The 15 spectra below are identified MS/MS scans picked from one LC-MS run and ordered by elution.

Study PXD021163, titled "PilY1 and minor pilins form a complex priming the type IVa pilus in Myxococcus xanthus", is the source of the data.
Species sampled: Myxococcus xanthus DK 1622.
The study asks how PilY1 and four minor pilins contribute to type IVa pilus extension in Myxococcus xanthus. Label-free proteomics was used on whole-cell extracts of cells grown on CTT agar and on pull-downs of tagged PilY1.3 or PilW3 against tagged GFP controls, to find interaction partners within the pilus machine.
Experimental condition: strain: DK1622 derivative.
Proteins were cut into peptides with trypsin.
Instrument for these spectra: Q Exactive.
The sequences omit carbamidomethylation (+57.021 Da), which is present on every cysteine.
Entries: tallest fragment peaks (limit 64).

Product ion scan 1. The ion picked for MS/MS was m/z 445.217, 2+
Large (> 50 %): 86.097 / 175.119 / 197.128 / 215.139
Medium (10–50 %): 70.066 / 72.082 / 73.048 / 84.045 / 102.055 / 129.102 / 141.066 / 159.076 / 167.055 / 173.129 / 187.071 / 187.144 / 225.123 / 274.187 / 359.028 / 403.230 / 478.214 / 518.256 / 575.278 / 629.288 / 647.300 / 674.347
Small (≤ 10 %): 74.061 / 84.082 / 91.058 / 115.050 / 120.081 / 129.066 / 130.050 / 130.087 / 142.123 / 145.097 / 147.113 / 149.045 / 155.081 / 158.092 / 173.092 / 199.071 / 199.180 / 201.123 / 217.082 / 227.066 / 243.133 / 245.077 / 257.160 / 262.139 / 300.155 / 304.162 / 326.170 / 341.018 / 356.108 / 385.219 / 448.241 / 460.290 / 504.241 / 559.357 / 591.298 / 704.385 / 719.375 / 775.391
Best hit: ELEDEVR (high, 99%)
Calculated mass: 888.4189 Da
Backbone bonds with an ion: 5 of 6
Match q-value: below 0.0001
Measured neutral mass: 888.419 Da
Explained peaks: 72.082: V immonium; 84.045: E-H2O immonium; 86.097: L/I immonium; 102.055: a1; 158.092: y1-NH3; 175.119: y1; 215.139: a2; 217.082: ED-CO internal; 225.123: b2-H2O; 227.066: ED-H2O internal; 243.133: b2; 245.077: ED internal; 257.160: y2-NH3; 274.187: y2; 385.219: y3-H2O; 403.230: y3; 518.256: y4; 629.288: y5-H2O; 647.300: y5
Another precursor seems to contribute: GELISEDK (2+), giving 147.113: y1; 187.071: b2; 262.139: y2; 300.155: b3; 478.214: y4; 591.298: y5; 704.385: y6

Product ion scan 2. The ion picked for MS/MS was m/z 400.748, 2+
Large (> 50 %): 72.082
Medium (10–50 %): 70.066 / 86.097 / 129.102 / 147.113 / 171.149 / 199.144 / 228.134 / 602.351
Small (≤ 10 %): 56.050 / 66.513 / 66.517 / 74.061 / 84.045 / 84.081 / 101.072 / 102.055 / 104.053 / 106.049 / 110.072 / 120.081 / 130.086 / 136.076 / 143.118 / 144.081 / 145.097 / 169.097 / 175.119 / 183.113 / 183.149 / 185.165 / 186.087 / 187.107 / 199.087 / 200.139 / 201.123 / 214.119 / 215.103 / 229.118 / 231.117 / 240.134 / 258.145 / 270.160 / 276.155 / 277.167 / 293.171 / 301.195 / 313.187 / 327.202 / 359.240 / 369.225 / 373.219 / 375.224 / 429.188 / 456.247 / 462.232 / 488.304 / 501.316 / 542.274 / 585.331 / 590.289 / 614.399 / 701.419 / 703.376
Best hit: VVNIVEK (high, 99%)
Calculated mass: 799.4804 Da
Backbone bonds with an ion: 6 of 6
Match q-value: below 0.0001
Measured neutral mass: 799.481 Da
Explained peaks: 72.082: V immonium; 84.045: E-H2O immonium; 84.081: K-NH3 immonium; 86.097: L/I immonium; 102.055: E immonium; 129.102: y1-H2O; 130.086: y1-NH3; 147.113: y1; 171.149: a2; 199.144: b2; 200.139: NI-CO internal; 201.123: VE-CO internal; 214.119: VN internal; 228.134: NI internal; 229.118: VE internal; 258.145: y2-H2O; 276.155: y2; 313.187: b3; 327.202: VNI internal; 375.224: y3; 456.247: NIVE internal; 488.304: y4; 602.351: y5; 701.419: y6

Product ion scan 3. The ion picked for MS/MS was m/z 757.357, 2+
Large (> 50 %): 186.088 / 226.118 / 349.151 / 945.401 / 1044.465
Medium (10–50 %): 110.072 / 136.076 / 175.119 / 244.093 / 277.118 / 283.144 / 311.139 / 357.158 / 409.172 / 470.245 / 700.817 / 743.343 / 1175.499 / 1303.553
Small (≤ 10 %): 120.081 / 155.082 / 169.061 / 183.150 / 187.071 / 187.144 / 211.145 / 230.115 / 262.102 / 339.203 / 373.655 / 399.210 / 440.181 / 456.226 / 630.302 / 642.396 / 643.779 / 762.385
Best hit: LPQMVSDNTESHR (high, 99%)
Calculated mass: 1512.6991 Da
Backbone bonds with an ion: 8 of 12
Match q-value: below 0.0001
Measured neutral mass: 1512.699 Da
Explained peaks: 110.072: H immonium; 175.119: y1; 183.150: a2; 211.145: b2; 226.118: PQ internal; 339.203: b3; 357.158: PQM internal; 399.210: y3; 456.226: PQMV internal; 470.245: b4; 643.779: y11-NH3^2; 700.817: y12^2; 743.343: y6; 945.401: y8; 1044.465: y9; 1175.499: y10; 1303.553: y11

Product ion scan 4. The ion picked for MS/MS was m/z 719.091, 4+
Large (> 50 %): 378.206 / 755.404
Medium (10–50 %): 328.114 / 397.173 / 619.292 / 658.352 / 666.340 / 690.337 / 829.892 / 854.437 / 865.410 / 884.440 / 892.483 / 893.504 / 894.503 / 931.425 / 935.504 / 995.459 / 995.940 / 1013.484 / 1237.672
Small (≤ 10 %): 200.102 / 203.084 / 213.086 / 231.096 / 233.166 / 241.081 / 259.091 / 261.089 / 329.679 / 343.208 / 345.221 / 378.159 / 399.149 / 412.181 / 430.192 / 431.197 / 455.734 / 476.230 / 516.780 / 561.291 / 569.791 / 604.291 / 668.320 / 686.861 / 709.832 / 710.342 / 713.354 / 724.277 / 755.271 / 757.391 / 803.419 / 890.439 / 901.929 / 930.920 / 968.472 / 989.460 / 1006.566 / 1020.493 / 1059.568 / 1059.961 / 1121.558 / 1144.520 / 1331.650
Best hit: KHREELAAPPSDPDDAMEEPPSEVAR (fairly high, 90%)
Calculated mass: 2872.3298 Da
Backbone bonds with an ion: 11 of 25
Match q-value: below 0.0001
Measured neutral mass: 2872.335 Da
Explained peaks: 203.084: AM internal; 213.086: DP internal; 231.096: EE-CO internal; 241.081: EE-H2O internal; 259.091: EE internal; 261.089: ME internal; 328.114: DPD internal; 329.679: y6^2; 345.221: y3; 378.206: y7^2; 397.173: PPSD internal; 399.149: PDDA internal; 516.780: b9^2; 561.291: y5; 658.352: y6; 666.340: b12^2; 755.404: y7; 829.892: b15^2; 865.410: b16^2; 884.440: y8; 930.920: b17^2; 931.425: b17^2 isotope; 935.504: b8; 995.459: b18^2; 1013.484: y9; 1059.961: b19^2; 1144.520: y10; 1331.650: b12

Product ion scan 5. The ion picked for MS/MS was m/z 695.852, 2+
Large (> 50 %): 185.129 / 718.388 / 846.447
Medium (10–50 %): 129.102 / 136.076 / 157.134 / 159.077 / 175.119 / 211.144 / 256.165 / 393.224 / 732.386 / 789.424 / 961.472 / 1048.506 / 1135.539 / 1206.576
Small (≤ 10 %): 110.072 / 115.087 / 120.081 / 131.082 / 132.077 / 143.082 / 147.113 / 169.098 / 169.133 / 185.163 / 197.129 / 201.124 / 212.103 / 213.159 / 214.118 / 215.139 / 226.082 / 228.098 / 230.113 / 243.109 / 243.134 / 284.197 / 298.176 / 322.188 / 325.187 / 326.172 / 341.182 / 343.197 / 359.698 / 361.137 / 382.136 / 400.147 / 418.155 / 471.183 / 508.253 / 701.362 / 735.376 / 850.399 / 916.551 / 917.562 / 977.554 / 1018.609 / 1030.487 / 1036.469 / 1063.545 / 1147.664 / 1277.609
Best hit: LAASSDGAPLDAFR (high, 99%)
Calculated mass: 1389.6888 Da
Backbone bonds with an ion: 12 of 13
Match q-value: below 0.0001
Measured neutral mass: 1389.689 Da
Explained peaks: 115.087: AA-CO internal; 120.081: F immonium; 131.082: AS-CO internal; 143.082: AA internal; 157.134: a2; 159.077: AS internal; 169.098: AP internal; 175.119: y1; 185.129: b2; 211.144: PL internal; 212.103: AAS-H2O internal; 230.113: AAS internal; 256.165: b3; 322.188: y2; 325.187: b4-H2O; 326.172: PLD internal; 343.197: b4; 361.137: ASSD internal; 393.224: y3; 508.253: y4; 701.362: y6-NH3; 718.388: y6; 789.424: y7; 846.447: y8; 961.472: y9; 1030.487: y10-H2O; 1048.506: y10; 1135.539: y11; 1206.576: y12; 1277.609: y13

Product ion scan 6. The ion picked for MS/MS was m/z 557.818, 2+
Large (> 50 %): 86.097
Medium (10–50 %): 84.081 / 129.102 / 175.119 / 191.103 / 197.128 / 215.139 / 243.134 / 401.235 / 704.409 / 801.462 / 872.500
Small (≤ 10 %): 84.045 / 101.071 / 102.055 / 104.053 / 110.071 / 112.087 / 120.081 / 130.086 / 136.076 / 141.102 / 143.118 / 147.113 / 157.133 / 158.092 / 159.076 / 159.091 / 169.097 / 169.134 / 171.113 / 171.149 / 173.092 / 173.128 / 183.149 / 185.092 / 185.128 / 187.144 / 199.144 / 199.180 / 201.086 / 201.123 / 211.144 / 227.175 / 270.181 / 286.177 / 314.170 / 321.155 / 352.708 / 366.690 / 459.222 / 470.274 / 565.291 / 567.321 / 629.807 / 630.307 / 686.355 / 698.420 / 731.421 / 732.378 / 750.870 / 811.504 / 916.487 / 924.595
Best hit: IEAPPAFITR (fairly high, 90%)
Calculated mass: 1113.6182 Da
Backbone bonds with an ion: 4 of 9
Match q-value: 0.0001
Measured neutral mass: 1113.621 Da
Explained peaks: 84.045: E-H2O immonium; 86.097: L/I immonium; 102.055: E immonium; 112.087: R-NH3 immonium; 120.081: F immonium; 141.102: AP-CO internal; 158.092: y1-NH3; 169.097: AP internal; 173.092: EA-CO internal; 175.119: y1; 201.086: EA internal; 215.139: a2; 243.134: b2; 286.177: a3; 314.170: b3; 352.708: y6^2; 401.235: y7^2; 704.409: y6; 801.462: y7; 872.500: y8

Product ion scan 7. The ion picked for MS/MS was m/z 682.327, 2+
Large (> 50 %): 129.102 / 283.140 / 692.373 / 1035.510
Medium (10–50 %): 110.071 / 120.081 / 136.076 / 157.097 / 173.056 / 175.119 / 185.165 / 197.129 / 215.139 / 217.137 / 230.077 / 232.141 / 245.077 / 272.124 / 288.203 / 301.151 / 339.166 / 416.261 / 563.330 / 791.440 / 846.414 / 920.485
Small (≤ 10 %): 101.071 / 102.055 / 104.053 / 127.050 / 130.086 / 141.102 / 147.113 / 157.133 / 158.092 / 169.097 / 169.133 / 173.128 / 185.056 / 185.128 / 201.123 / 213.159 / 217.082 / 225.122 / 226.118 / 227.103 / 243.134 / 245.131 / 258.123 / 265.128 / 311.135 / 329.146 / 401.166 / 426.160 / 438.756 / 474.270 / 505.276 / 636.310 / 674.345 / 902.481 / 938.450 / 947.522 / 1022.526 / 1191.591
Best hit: GDGVDEVEFQLR (high, 99%)
Calculated mass: 1362.6416 Da
Backbone bonds with an ion: 10 of 11
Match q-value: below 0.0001
Measured neutral mass: 1362.639 Da
Explained peaks: 101.071: Q immonium; 102.055: E immonium; 120.081: F immonium; 129.102: GV-CO internal; 157.097: GV internal; 158.092: y1-NH3; 173.056: b2; 175.119: y1; 217.082: DE-CO internal; 230.077: b3; 245.077: DE internal; 272.124: DGV internal; 288.203: y2; 301.151: a4; 311.135: b4-H2O; 329.146: b4; 401.166: GVDE internal; 416.261: y3; 426.160: b5-H2O; 563.330: y4; 692.373: y5; 791.440: y6; 902.481: y7-H2O; 920.485: y7; 1035.510: y8; 1191.591: y10

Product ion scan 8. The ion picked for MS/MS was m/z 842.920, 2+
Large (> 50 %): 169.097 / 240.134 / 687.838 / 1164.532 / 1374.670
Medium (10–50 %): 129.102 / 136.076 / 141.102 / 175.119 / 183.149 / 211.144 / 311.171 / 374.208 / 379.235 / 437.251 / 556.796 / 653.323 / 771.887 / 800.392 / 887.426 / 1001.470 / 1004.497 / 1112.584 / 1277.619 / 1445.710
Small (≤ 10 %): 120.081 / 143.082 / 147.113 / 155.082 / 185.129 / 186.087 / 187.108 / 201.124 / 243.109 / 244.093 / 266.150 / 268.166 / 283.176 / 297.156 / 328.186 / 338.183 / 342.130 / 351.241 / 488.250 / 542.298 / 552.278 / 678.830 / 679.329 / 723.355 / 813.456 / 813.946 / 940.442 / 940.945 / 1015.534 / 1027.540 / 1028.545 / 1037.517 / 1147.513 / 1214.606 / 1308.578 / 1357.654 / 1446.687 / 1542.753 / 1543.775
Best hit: AAPAPLYNSFTDVYR (high, 99%)
Calculated mass: 1683.8257 Da
Backbone bonds with an ion: 13 of 14
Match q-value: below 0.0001
Measured neutral mass: 1683.825 Da
Explained peaks: 120.081: F immonium; 136.076: Y immonium; 141.102: AP-CO internal; 143.082: b2; 169.097: AP internal; 175.119: y1; 183.149: PL-CO internal; 211.144: PL internal; 240.134: b3; 266.150: PAP internal; 283.176: a4; 311.171: b4; 338.183: y2; 374.208: PLY internal; 379.235: PAPL internal; 437.251: y3; 488.250: PLYN internal; 542.298: PAPLY internal; 552.278: y4; 653.323: y5; 678.830: y11-H2O^2; 679.329: y11-NH3^2; 687.838: y11^2; 723.355: y12^2; 771.887: y13^2; 800.392: y6; 887.426: y7; 1001.470: y8; 1147.513: y9-NH3; 1164.532: y9; 1277.619: y10; 1357.654: y11-NH3; 1374.670: y11; 1445.710: y12; 1542.753: y13

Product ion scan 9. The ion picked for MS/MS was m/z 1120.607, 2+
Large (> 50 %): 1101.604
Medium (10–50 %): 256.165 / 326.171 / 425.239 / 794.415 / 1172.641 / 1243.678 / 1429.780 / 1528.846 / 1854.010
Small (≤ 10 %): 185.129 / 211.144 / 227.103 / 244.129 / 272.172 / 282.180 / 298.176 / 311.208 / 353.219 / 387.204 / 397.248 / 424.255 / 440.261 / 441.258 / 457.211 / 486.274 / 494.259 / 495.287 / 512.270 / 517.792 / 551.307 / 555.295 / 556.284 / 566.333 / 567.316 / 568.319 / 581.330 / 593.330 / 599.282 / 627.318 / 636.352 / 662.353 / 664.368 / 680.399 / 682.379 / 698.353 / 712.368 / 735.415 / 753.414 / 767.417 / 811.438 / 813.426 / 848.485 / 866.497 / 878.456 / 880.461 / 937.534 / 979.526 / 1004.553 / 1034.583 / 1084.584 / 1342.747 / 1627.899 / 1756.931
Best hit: LAAMPEVVSVAAPPLPEQPAPR (high, 99%)
Calculated mass: 2239.2035 Da
Backbone bonds with an ion: 14 of 21
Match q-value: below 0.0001
Measured neutral mass: 2239.199 Da
Explained peaks: 185.129: b2; 211.144: PL internal; 227.103: PE internal; 256.165: b3; 272.172: y2; 326.171: PEV internal; 387.204: b4; 425.239: PEVV internal; 440.261: y4; 457.211: MPEV internal; 512.270: PEVVS internal; 568.319: y5; 662.353: PPLPEQ internal; 712.368: b7; 794.415: y7; 811.438: b8; 880.461: b9-H2O; 979.526: b10-H2O; 1004.553: y9; 1084.584: y10-NH3; 1101.604: y10; 1172.641: y11; 1243.678: y12; 1342.747: y13; 1429.780: y14; 1528.846: y15; 1854.010: y18

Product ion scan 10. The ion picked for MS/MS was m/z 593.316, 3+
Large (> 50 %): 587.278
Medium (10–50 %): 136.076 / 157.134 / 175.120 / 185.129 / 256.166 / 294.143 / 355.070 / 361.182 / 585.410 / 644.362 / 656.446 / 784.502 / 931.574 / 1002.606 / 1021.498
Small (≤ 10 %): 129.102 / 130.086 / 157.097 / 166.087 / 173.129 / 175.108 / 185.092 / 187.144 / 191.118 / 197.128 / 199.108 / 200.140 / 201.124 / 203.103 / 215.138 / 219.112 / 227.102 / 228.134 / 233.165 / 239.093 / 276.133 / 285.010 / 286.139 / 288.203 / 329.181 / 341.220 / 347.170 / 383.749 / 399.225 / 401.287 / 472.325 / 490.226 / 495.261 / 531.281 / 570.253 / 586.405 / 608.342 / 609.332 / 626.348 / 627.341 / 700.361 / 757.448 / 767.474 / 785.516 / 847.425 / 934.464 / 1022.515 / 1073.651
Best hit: TTTLNIISSFIPEGER (high, 99%)
Calculated mass: 1776.9258 Da
Backbone bonds with an ion: 11 of 15
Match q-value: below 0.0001
Measured neutral mass: 1776.926 Da
Explained peaks: 173.129: IS-CO internal; 175.108: a2; 175.120: y1; 185.092: b2-H2O; 187.144: TL-CO internal; 197.128: TL-H2O internal; 199.108: PE-CO internal; 200.140: LN-CO internal; 201.124: IS internal; 203.103: b2; 215.138: TL internal; 227.102: PE internal; 228.134: LN internal; 286.139: b3-H2O; 294.143: y5^2; 329.181: TLN internal; 341.220: LNI internal; 361.182: y3; 399.225: b4-H2O; 490.226: y4; 531.281: b5; 570.253: y5-NH3; 587.278: y5; 626.348: b6-H2O; 627.341: b6-NH3; 644.362: b6; 700.361: y6; 757.448: b7; 847.425: y7; 934.464: y8; 1021.498: y9

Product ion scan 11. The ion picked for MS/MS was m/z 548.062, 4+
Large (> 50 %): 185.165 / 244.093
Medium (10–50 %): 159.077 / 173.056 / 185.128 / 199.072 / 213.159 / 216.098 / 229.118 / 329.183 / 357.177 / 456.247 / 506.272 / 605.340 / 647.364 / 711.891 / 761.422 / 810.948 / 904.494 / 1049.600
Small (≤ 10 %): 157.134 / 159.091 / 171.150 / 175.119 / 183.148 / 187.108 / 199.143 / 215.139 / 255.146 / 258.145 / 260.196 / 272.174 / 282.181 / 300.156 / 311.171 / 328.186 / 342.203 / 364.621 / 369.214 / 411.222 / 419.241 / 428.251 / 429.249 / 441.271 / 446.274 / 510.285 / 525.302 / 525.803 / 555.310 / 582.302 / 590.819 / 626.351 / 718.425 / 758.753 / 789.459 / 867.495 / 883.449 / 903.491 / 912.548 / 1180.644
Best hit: LVDGALVVELMHNRPVWLK (high, 99%)
Calculated mass: 2188.2191 Da
Backbone bonds with an ion: 12 of 18
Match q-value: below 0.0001
Measured neutral mass: 2188.219 Da
Explained peaks: 157.134: AL-CO internal; 159.091: W immonium; 171.150: VV-CO internal; 173.056: DG internal; 185.128: AL internal; 185.165: a2; 199.143: VV internal; 213.159: b2; 229.118: VE internal; 244.093: DGA internal; 260.196: y2; 328.186: b3; 342.203: VEL internal; 357.177: DGAL internal; 428.251: a5; 429.249: y3-NH3; 441.271: LVVE internal; 446.274: y3; 456.247: b5; 525.302: y8^2; 582.302: y9-NH3^2; 590.819: y9^2; 647.364: y10^2; 711.891: y11^2; 761.422: y12^2; 810.948: y13^2; 867.495: y14^2; 912.548: y7; 1049.600: y8; 1180.644: y9

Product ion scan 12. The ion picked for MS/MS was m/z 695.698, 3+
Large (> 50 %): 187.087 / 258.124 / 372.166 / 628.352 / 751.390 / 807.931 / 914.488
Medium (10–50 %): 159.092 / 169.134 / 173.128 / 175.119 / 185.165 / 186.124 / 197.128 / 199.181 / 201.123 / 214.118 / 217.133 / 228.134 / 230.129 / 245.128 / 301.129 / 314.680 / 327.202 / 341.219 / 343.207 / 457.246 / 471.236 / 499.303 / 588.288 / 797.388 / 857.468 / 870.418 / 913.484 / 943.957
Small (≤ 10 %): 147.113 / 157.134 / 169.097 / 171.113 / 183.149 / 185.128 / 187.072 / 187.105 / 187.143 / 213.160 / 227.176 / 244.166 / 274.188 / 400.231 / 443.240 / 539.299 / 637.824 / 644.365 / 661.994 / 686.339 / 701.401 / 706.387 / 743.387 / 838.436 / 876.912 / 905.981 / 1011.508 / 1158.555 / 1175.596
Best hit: AWNVLLNVFDVADERPAR (high, 99%)
Calculated mass: 2084.0803 Da
Backbone bonds with an ion: 12 of 17
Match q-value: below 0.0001
Measured neutral mass: 2084.072 Da
Explained peaks: 159.092: W immonium; 169.097: PA internal; 171.113: VA internal; 175.119: y1; 185.165: VL-CO internal; 186.124: NV-CO internal; 187.072: AD internal; 199.181: LL-CO internal; 213.160: VL internal; 214.118: NV internal; 227.176: LL internal; 228.134: LN internal; 230.129: a2; 258.124: b2; 301.129: WN internal; 314.680: y5^2; 327.202: NVL internal; 341.219: LLN internal; 343.207: y3; 372.166: b3; 443.240: a4; 457.246: y8^2; 471.236: b4; 499.303: y4; 588.288: y10^2; 628.352: y5; 637.824: y11^2; 686.339: y12-NH3^2; 743.387: y6; 751.390: y13^2; 797.388: y7-NH3; 807.931: y14^2; 857.468: y15^2; 905.981: y16-NH3^2; 913.484: y8; 914.488: y16^2; 1158.555: y10-NH3

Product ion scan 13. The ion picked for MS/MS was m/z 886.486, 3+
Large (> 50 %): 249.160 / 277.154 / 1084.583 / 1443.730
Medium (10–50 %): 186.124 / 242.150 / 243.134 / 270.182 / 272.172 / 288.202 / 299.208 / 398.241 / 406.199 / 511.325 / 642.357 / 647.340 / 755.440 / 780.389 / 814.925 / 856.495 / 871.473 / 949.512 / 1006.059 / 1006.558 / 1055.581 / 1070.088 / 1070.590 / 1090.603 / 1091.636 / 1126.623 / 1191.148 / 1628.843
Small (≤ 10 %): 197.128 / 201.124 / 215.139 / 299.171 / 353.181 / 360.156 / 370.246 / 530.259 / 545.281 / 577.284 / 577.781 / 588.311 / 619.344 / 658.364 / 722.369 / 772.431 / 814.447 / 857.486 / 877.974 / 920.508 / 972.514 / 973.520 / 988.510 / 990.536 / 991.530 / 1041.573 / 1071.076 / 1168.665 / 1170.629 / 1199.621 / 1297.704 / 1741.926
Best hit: YLELGALGVIGKPFDPMTLPQEIR (high, 99%)
Calculated mass: 2656.4298 Da
Backbone bonds with an ion: 15 of 23
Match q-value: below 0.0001
Measured neutral mass: 2656.436 Da
Explained peaks: 186.124: GK internal; 197.128: TL-H2O internal; 215.139: TL internal; 242.150: LGA internal; 243.134: LE internal; 249.160: a2; 270.182: LGV internal; 277.154: b2; 288.202: y2; 299.171: GALG internal; 299.208: IGK internal; 360.156: PFD internal; 406.199: b3; 619.344: a6; 642.357: y5; 647.340: b6; 722.369: y12^2; 755.440: y6; 814.925: y14^2; 856.495: y7; 871.473: y15^2; 949.512: y17^2; 1006.059: y18^2; 1006.558: y18^2 isotope; 1041.573: y19^2; 1070.088: y20^2; 1070.590: y20^2 isotope; 1084.583: y9; 1126.623: y21^2; 1191.148: y22^2; 1199.621: y10; 1443.730: y12; 1628.843: y14; 1741.926: y15

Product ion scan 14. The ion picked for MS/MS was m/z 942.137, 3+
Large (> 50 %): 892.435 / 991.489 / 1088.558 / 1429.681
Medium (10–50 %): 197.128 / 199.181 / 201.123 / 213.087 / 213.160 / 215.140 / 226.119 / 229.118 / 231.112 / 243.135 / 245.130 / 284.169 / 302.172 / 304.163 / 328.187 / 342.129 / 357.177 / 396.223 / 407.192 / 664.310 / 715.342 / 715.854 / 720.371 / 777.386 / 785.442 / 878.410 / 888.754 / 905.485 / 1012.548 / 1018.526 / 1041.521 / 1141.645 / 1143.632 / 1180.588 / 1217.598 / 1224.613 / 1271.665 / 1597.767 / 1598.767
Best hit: LDVLVCNAGVWPAPDEPVWEMSLAR (fairly high, 90%)
Calculated mass: 2823.3724 Da
Backbone bonds with an ion: 7 of 24
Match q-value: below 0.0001
Measured neutral mass: 2823.389 Da
Explained peaks: 197.128: PV internal; 201.123: a2; 213.087: PD internal; 213.160: VL internal; 229.118: b2; 328.187: b3; 342.129: PDE internal; 715.342: y12^2; 892.435: y7; 1088.558: y9; 1217.598: y10; 1429.681: y12; 1597.767: y14; 1598.767: y14 isotope

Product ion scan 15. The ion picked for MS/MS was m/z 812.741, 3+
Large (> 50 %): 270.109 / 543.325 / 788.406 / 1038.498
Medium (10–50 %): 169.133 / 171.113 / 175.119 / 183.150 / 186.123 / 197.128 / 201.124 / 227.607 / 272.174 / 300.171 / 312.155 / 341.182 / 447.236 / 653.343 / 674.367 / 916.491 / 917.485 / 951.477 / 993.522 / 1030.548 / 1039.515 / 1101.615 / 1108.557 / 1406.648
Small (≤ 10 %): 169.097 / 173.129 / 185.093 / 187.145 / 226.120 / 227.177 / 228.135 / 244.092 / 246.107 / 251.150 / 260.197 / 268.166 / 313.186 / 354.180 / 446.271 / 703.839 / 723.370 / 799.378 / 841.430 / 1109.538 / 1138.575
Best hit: LWFLDQLNPGDVSYNMPSALR (high, 99%)
Calculated mass: 2435.1944 Da
Backbone bonds with an ion: 11 of 20
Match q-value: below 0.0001
Measured neutral mass: 2435.201 Da
Explained peaks: 175.119: y1; 185.093: PS internal; 228.135: LN internal; 244.092: DQ internal; 270.109: PGD internal; 272.174: a2; 300.171: b2; 446.271: y4; 447.236: b3; 543.325: y5; 674.367: y6; 703.839: y13^2; 788.406: y7; 916.491: b7; 951.477: y8; 1030.548: b8; 1038.498: y9; 1406.648: y13